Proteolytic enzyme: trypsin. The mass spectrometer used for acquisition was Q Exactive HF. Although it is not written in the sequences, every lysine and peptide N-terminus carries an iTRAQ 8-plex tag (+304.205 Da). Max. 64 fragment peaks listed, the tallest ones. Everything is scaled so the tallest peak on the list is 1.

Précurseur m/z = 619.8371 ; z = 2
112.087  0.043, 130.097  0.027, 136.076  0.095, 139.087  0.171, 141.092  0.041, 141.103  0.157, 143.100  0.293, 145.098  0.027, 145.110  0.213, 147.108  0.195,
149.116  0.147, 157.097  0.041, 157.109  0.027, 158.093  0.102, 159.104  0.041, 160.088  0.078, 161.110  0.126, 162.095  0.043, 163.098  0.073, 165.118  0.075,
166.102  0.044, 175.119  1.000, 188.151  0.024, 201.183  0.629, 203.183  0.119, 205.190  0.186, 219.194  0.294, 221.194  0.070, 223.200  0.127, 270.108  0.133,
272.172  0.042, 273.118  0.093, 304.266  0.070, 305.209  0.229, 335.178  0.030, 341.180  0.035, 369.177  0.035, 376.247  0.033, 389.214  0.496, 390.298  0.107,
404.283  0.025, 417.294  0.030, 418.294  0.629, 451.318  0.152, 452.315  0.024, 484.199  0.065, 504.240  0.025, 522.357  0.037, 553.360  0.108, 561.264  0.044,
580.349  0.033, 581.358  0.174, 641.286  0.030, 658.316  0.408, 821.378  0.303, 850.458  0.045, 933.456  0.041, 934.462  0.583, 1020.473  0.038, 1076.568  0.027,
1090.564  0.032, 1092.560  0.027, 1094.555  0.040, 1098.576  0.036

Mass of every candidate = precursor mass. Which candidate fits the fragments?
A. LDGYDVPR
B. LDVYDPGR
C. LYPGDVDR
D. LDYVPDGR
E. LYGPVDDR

C
Number of matched b and y ions: 4 for A, 3 for B, 9 for C, 3 for D and 6 for E.

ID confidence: confident
Fragment matches:
mz,ion
112.09,immonium R-NH3
136.08,immonium Y
157.11,y1-H2O
158.09,y1-NH3
175.12,y1
270.11,int(PGD)
273.12,y2-NH3
369.18,int(PGDV)
389.21,y3
390.30,a1
418.29,b1
504.24,y4
553.36,a2
561.26,y5
581.36,b2
641.29,y6-NH3
658.32,y6
821.38,y7
850.46,b5